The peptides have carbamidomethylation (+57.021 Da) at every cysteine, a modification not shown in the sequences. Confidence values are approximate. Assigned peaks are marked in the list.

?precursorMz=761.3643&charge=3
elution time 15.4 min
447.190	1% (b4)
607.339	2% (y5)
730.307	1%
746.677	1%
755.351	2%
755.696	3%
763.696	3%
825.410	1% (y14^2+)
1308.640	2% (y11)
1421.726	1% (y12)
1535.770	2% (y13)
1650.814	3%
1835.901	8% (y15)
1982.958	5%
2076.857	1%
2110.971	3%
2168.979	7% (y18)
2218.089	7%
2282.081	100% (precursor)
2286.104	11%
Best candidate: LGEM(ox)WNNLSDNEKQPYVTK (prob. 0.90)
Mass error: +1.1 ppm; Matched intensity: 76%; Bonds covered: 7 of 18; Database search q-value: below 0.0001; Protein match: High mobility group protein B3 (Hmgb3, O54879); Residues: 127-145; Measured neutral mass: 2281.071 Da; Order not shown by the fragments: G2-M4, S9-Q14, P15-K19

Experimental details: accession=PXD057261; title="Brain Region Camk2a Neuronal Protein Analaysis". Sample organism: Mus musculus. The sample: extract: BONCAT-labelled protein enrichment (DBCO beads). Proteolytic enzyme: trypsin. Run on timsTOF Pro.